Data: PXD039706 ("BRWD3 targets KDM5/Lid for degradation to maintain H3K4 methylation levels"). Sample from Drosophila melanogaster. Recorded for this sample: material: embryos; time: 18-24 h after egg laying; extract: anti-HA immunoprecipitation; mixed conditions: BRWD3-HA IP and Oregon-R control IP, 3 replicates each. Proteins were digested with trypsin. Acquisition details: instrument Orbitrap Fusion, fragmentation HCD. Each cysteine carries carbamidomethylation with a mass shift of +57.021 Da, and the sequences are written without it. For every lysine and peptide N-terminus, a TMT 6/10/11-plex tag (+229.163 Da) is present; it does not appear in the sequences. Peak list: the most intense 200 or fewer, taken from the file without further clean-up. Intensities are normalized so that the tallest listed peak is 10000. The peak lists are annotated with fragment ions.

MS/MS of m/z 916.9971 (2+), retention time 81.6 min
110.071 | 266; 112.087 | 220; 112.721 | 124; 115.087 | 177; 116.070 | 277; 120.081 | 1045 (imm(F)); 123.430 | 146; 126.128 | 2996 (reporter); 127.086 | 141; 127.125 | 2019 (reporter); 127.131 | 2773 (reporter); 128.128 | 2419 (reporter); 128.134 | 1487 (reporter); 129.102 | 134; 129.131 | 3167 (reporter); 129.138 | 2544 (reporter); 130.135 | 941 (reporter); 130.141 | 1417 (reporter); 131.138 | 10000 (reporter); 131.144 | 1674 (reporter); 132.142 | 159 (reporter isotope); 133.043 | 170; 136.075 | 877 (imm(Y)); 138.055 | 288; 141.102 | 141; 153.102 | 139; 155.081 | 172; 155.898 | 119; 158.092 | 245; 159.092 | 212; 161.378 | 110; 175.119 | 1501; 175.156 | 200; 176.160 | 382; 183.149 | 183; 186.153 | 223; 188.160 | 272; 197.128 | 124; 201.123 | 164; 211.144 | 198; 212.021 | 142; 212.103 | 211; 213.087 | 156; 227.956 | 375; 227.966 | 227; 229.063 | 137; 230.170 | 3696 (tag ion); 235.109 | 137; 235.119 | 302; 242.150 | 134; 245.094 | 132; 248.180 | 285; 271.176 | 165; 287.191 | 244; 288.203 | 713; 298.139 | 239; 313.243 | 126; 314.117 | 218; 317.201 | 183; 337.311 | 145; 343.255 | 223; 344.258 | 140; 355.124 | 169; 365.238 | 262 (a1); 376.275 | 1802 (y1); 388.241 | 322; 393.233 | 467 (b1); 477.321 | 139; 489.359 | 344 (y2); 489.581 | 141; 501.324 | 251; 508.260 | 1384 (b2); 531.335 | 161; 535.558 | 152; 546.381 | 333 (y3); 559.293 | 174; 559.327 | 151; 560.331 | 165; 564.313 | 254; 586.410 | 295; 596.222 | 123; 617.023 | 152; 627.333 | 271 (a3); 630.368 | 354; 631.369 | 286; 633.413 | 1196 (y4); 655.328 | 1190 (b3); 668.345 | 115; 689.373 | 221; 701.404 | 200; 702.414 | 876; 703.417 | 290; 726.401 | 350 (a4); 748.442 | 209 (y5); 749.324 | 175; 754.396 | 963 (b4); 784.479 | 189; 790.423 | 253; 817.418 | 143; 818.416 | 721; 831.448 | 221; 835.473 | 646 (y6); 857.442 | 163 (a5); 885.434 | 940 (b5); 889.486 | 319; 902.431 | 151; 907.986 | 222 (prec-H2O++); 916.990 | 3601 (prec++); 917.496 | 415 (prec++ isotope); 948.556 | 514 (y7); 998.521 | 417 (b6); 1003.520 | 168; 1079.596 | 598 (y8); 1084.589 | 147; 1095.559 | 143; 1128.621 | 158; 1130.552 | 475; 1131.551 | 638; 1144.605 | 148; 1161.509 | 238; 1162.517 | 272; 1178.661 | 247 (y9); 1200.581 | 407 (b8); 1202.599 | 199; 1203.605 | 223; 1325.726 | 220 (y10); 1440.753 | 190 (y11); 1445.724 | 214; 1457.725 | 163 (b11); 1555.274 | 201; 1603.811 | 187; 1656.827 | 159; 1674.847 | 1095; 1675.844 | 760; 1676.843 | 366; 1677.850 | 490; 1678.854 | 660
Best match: YDFVMISDSGIK
Estimated confidence: confident
Mods: only the fixed ones
Elemental formula: C78[13C]8H135N15[15N]2O24S
Precursor error: +0.0 ppm
Intensity explained: 69%
From protein: ceramide glucosyltransferase (GlcT, Q9W297)
Residues: 138-149
Order not fixed by the main ion series: none